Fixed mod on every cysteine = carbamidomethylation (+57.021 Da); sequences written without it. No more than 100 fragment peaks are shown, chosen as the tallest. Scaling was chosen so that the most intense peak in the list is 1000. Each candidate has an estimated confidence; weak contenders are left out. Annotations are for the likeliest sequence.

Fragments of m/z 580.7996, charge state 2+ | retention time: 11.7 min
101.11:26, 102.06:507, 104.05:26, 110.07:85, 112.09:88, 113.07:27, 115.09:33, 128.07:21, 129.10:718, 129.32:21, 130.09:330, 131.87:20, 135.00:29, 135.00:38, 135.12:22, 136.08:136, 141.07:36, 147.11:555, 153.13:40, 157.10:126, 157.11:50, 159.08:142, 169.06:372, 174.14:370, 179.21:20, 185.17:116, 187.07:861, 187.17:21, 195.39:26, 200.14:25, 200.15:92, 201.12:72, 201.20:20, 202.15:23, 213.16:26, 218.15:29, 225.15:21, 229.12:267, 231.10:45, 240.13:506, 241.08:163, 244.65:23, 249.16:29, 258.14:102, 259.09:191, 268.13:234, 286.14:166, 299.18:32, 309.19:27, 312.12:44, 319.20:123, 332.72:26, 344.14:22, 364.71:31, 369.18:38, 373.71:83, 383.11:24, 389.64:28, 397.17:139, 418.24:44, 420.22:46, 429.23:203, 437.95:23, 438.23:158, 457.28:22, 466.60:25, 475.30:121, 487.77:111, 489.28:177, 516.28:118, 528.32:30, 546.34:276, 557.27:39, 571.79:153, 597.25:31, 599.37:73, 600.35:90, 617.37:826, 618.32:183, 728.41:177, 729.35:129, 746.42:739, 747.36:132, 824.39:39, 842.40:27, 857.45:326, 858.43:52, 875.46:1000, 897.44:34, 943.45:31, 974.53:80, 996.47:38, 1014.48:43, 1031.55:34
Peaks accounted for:
- 147.11: y1
- 218.15: y2
- 319.20: y3
- 475.30: y4
- 546.34: y5
- 617.37: y6
- 309.19: y6^2+
- 746.42: y7
- 373.71: y7^2+
- 875.46: y8
- 438.23: y8^2+
- 974.53: y9
- 487.77: y9^2+
- 1031.55: y10
- 516.28: y10^2+
- 187.07: b2
- 286.14: b3
- 842.40: b8
- 943.45: b9
- 1014.48: b10
- 129.10: y1-18
- 130.09: y1-17
- 200.14: y2-18
- 201.12: y2-17
- 528.32: y5-18
- 599.37: y6-18
- 600.35: y6-17
- 728.41: y7-18
- 364.71: y7-18^2+
- 857.45: y8-18
- 858.43: y8-17
- 429.23: y8-18^2+
- 169.06: b2-18
- 268.13: b3-18
- 397.17: b4-18
- 597.25: b6-18
- 824.39: b8-18
- 996.47: b10-18
- 102.06: a1
- 159.08: a2
- 258.14: a3
- 571.79: precursor-18^2+
- 157.10: internal GV
- 229.12: internal VE
- 231.10: internal EE-28
- 241.08: internal EE-18
- 259.09: internal EE
- 299.18: internal AAR
- 101.11: imm(K)
- 112.09: imm(R-17)
Top candidate: EGVEEAARTAK, 99%
Mods: none
Elemental formula: C47H81N15O19
Calculated monoisotopic mass: 1159.5833 Da
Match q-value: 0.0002
Protein match: Mitochondrial import inner membrane translocase subunit TIM44 (Timm44, O35857)
Position in protein: 147-157
Species: Mus musculus
Precursor neutral mass: 1159.585 Da

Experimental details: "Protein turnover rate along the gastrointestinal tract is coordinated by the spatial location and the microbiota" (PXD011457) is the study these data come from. This one is from Mus musculus. Conditions of this sample: treatment: germ-free. Proteins were proteolysed with trypsin. Fragmentation | HCD.